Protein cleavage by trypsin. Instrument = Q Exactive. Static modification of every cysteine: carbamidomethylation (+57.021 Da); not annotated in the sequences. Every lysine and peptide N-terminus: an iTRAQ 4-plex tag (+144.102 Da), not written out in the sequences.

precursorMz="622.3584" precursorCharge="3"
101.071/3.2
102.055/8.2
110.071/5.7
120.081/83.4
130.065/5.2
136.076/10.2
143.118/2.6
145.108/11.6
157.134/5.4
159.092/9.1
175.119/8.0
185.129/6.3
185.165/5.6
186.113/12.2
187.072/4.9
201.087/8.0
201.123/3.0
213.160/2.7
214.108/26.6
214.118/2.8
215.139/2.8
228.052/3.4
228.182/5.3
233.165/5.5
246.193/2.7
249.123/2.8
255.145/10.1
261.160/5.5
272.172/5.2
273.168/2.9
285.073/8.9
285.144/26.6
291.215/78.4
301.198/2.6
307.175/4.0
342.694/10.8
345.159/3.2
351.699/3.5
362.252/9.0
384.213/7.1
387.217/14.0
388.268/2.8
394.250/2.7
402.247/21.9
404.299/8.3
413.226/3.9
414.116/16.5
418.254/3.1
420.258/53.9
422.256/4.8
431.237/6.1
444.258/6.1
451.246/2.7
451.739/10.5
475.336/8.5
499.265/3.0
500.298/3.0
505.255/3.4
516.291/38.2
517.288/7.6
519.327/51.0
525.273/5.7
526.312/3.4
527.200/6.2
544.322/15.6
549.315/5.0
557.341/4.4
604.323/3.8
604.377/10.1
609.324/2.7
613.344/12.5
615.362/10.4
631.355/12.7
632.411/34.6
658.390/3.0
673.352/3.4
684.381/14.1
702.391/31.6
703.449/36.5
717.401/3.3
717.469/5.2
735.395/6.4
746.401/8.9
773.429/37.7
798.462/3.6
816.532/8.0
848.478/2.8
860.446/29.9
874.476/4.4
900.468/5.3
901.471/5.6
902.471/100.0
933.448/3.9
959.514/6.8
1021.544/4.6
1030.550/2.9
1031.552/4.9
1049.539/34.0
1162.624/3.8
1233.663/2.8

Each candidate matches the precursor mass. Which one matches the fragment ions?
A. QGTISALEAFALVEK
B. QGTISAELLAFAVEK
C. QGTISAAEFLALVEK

Result: C, QGTISAAEFLALVEK.

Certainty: high
Labelled peaks: y1 = 291.215 | y2 = 420.258 | y3 = 519.327 | y4 = 632.411 | y5 = 703.449 | y6 = 816.532 | b1 = 273.168 | b3 = 431.237 | b4 = 544.322 | b5 = 631.355 | b6 = 702.391 | b7 = 773.429 | b8 = 902.471 | b9 = 1049.539 | b10 = 1162.624 | b11 = 1233.663 | y2-H2O = 402.247 | b3-H2O = 413.226 | b4-H2O = 526.312 | b5-H2O = 613.344 | b6-H2O = 684.381 | a8 = 874.476 | a9 = 1021.544 | internal-LA-CO = 157.134 | internal-LA = 185.129 | internal-LV-CO = 185.165 | internal-AE = 201.087 | internal-IS = 201.123 | internal-LV = 213.160 | internal-TI = 215.139 | internal-FL-CO = 233.165 | internal-FL = 261.160 | imm Q = 101.071 | imm E = 102.055 | imm F = 120.081 | intact tag = 145.108